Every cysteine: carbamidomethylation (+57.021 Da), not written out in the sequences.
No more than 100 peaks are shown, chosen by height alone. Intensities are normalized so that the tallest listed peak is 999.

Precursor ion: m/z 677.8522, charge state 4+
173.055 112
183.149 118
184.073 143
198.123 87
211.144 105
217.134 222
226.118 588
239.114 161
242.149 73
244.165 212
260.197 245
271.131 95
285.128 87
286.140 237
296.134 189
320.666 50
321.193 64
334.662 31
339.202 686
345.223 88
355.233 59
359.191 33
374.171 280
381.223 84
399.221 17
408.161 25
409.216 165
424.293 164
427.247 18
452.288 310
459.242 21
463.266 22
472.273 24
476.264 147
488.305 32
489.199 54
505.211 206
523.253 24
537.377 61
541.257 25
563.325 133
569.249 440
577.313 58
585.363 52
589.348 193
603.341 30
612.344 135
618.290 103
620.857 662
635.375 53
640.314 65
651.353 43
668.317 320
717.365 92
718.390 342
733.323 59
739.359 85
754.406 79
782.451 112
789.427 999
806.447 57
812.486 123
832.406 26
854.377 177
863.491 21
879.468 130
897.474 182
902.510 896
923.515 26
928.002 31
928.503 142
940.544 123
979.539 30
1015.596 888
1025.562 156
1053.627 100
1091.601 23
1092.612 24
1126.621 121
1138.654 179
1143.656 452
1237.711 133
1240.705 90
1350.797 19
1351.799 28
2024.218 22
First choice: THGICVADPFEMIVLKDFFIDLK, 99%
Chemical formula: C126H194N28O34S2; Precursor error: +1.6 ppm; Backbone bonds with an ion: 17 of 22; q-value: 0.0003; From protein: Complement C3 (LOC106605128, A0ABM3ETF7); Taxon: Salmo salar; Measured neutral mass: 2707.380 Da; Residues whose order the peaks leave open: T1-H2, F10-M12, I20-D21, L22-K23
Marked peaks:
m/z 569.249: b5
m/z 668.317: b6
m/z 374.171: internal PFE
m/z 260.197: y2
m/z 286.140: internal VAD
m/z 505.211: internal PFEM
m/z 296.134: b3
m/z 897.474: y7
m/z 1138.654: y9
m/z 854.377: b8
m/z 409.216: b4
m/z 239.114: b2
m/z 1025.562: y8
m/z 1237.711: y10
m/z 879.468: y14(2+)
m/z 782.451: y6
m/z 618.290: internal PFEMI
m/z 717.365: internal PFEMIV
m/z 285.128: b5(2+)
m/z 739.359: b7
m/z 381.223: a4
m/z 489.199: internal DPFE
m/z 635.375: y5
m/z 488.305: y4
m/z 928.002: y15(2+)
m/z 334.662: b6(2+)
m/z 1351.799: y11+i
m/z 408.161: internal FEM
m/z 541.257: a5
m/z 523.253: internal DFFI
m/z 1350.797: y11

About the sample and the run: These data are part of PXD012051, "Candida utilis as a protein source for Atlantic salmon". organism=Salmo salar. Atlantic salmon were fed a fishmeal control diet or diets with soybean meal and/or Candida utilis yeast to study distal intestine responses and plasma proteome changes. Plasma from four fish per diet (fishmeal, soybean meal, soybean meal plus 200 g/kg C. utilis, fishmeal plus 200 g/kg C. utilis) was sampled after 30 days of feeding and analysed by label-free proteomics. Sample details: material: blood plasma. Protease for the digest: trypsin. Measurements were performed with Q Exactive as the instrument.